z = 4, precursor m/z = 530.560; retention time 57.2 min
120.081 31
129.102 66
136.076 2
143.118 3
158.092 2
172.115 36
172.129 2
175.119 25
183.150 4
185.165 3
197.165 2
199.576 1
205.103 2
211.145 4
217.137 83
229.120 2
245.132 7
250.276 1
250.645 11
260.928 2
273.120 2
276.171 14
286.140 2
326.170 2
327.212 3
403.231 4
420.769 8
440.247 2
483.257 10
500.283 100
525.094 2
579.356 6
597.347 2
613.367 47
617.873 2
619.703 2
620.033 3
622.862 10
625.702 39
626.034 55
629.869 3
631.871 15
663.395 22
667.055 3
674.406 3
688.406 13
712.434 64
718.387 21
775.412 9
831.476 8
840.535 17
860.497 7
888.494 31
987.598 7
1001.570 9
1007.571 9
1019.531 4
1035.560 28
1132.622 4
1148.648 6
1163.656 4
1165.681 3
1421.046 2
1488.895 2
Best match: MIGLRLYDGLFKVIPLDR
Probability: 99%
Modifications: none | Elemental formula: C99H163N25O24S | Intensity explained: 65% | Bond coverage: 11 of 17 | Taxon: Homo sapiens | Order not fixed by the main ion series: G3-D8, L16-D17
Ion assignments:
ion	m/z
y4	500.283
a2	217.137
y6	712.434
y16³⁺ isotope	626.034
y5	613.367
y16³⁺	625.702
immonium F	120.081
y1	175.119
y17³⁺	663.395
y7	840.535
int(FK)	276.171
y4²⁺	250.645
y4-NH3	483.257
y7²⁺	420.769
b2	245.132
y8	987.598
y10²⁺	579.356
int(IP-CO)	183.150
int(IP)	211.145
y3	403.231
b9	1019.531
b10	1132.622
int(GLR)	327.212
int(PLD)	326.170
immonium Y	136.076
y1-NH3	158.092
y2-NH3	273.120
int(DGL)	286.140
int(LD)	229.120

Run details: The analysed material came from Homo sapiens. Proteins were cut into peptides with trypsin. The peptide ions were fragmented by HCD.